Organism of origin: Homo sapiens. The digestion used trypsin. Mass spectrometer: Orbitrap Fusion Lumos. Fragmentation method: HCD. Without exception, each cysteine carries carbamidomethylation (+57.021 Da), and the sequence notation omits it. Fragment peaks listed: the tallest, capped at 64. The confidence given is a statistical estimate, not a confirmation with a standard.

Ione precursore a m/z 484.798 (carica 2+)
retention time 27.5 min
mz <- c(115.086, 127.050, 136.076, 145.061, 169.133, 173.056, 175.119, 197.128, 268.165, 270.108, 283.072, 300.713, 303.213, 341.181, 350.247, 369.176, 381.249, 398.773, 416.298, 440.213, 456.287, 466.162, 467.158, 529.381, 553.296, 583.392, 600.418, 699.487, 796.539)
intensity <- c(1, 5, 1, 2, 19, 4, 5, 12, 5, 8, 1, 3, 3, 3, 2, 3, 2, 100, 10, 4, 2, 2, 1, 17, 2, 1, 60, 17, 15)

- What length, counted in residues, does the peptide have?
  Residue count: 9.

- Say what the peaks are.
  175.12 y1+ +R, 303.21 y2+ +K, 416.30 y3+ +L, 529.38 y4+ +I, 600.42 y5+ +A, 300.71 y5++, 699.49 y6+ +V, 350.25 y6++, 796.54 y7+ +P, 398.77 y7++, 456.29 y8++ +D, 173.06 b2+ +GD, 270.11 b3+ +P, 369.18 b4+ +V, 440.21 b5+ +A, 553.30 b6+ +I, 583.39 y5-NH3+, 145.06 a2+, 341.18 a4+, 169.13 int. PV-CO, 197.13 int. PV, 268.17 int. PVA, 381.25 int. PVAI

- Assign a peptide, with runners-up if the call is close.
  {"GDPVAILKR": "99%"}

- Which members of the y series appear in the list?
  y1, y2, y3, y4, y5, y6, y7 and y8.

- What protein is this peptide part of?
  Ribosome-binding protein 1 (RRBP1, Q9P2E9), residues 692 to 700.

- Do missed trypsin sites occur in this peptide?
  After K8; 1 in total.